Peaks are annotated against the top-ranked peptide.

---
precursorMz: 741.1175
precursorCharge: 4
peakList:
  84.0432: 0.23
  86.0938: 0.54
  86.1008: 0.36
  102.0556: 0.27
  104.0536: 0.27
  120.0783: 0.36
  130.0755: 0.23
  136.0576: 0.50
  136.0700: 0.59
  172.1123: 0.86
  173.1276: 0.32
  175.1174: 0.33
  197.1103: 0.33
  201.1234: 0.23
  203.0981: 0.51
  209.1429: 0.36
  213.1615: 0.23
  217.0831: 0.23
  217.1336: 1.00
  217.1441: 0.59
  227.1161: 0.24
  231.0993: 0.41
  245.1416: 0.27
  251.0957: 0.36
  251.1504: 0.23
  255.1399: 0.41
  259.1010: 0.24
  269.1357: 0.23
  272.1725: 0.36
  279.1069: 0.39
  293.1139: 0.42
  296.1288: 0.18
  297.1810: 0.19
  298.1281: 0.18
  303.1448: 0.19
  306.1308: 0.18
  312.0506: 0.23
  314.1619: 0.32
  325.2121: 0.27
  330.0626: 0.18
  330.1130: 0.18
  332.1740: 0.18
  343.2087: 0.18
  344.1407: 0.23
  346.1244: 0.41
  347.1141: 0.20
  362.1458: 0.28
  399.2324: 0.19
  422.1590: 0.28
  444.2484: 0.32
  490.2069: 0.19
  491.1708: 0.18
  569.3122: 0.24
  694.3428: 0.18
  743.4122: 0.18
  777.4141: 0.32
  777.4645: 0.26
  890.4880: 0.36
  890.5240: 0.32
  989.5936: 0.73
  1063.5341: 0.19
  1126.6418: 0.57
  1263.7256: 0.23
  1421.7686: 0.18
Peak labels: 175.1174 y1 +R; 272.1725 y2 +P; 343.2087 y3 +A; 444.2484 y4 +T; 777.4141 y7 +GYI; 890.5240 y8 +L; 989.5936 y9 +V; 1126.6418 y10 +H; 1421.7686 y13 +ASH; 217.1336 a2; 346.1244 internal-TED; 422.1590 internal-YEE; 84.0432 Imm-E-H2O; 86.0938 Imm-L/I; 102.0556 Imm-E; 104.0536 Imm-M
Candidate: MIVTEDYEEMSLVASHHVLGYITAPR
ID confidence: highly likely, 90%
Theoretical neutral mass: 2960.4412 Da
Precursor error: -0.1 ppm
Cleavages seen: 9 of 25
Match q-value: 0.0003
Observed mass: 2960.441 Da

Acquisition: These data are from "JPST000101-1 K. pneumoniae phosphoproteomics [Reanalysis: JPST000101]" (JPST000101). Biological source: Klebsiella pneumoniae. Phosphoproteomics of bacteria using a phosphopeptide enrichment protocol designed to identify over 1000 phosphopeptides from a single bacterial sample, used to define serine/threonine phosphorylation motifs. Recorded for this sample: extract: phosphopeptide enrichment. Proteins were subjected to digestion with trypsin. The experiment used TripleTOF 5600 as its mass spectrometer.